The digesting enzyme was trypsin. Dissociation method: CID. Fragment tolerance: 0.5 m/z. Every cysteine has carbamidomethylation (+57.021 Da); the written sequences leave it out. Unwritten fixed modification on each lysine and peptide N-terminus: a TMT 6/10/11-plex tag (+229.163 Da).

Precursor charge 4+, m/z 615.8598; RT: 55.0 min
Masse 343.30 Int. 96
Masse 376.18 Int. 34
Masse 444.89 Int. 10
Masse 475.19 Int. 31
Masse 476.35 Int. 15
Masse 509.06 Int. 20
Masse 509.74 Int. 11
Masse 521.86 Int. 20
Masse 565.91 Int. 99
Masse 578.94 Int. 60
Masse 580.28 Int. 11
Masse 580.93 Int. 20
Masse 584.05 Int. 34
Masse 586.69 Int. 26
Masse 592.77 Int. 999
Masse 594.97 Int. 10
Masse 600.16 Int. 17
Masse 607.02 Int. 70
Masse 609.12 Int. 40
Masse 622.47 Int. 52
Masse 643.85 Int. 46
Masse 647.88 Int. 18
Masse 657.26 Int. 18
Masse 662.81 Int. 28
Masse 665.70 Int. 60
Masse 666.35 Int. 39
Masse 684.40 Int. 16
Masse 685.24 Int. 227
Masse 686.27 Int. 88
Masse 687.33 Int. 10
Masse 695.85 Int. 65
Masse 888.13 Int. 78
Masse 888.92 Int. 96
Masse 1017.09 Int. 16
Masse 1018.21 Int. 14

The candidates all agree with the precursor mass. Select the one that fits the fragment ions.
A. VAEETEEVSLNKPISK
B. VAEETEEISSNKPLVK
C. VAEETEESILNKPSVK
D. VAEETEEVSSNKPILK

It's B: VAEETEEISSNKPLVK. b and y ions matched to peaks: 4 for A, 11 for B, 8 for C and 4 for D.

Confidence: very strong, 99%
Assignments:
343.30,y4++
376.18,y1
475.19,y2
521.86,y5++
565.91,b8++
578.94,y6++
592.77,b12+++
609.12,b9++
622.47,y7++
643.85,b10-H2O++
665.70,y8++
685.24,y4
686.27,y4 M+1
888.92,b12++